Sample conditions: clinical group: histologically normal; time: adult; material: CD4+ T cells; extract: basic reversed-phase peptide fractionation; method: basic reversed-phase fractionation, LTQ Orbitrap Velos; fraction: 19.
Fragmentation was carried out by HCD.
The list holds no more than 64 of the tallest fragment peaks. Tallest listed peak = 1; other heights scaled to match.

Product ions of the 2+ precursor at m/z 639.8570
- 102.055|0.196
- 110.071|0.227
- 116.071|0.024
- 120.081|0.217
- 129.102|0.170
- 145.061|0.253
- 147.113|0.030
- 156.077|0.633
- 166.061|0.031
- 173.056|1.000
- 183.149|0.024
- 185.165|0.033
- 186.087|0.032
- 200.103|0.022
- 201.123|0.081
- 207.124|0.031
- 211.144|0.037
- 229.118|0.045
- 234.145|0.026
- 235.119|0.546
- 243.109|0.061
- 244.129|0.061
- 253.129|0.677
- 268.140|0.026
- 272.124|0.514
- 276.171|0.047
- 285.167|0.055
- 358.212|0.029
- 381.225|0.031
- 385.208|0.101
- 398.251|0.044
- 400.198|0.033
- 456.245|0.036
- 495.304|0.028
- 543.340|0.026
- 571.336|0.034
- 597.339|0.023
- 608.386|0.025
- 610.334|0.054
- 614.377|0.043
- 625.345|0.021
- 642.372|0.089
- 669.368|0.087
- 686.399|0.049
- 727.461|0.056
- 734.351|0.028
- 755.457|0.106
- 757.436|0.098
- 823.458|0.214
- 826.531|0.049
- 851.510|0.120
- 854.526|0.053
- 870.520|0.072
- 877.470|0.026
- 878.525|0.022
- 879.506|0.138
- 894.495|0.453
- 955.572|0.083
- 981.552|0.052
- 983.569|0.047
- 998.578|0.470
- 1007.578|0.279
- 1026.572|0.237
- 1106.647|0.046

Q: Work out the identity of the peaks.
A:
  156.077 y1
  253.129 y2
  400.198 y3
  610.334 y5
  823.458 y7
  894.495 y8
  1007.578 y9
  1106.647 y10
  173.056 b1
  272.124 b2
  385.208 b3
  456.245 b4
  669.368 b6
  879.506 b8
  1026.572 b9
  235.119 y2-H2O
  877.470 y8-NH3
  145.061 a1
  244.129 a2
  851.510 a8
  998.578 a9
  183.149 int. PL-CO
  211.144 int. PL
  285.167 int. AGR
  358.212 int. PLF
  398.251 int. LAGR
  102.055 imm. E
  110.071 imm. H
  120.081 imm. F

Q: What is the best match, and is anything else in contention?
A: (+43.01)-EVLAGRPLFPH (prob. 99%)

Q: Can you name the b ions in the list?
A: b1, b2, b3, b4, b6, b8 and b9.

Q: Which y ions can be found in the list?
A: y1, y2, y3, y5, y7, y8, y9 and y10.

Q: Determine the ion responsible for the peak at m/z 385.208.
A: It is b3 at m/z 385.208: the first 3 residues (EVL), charge 1+.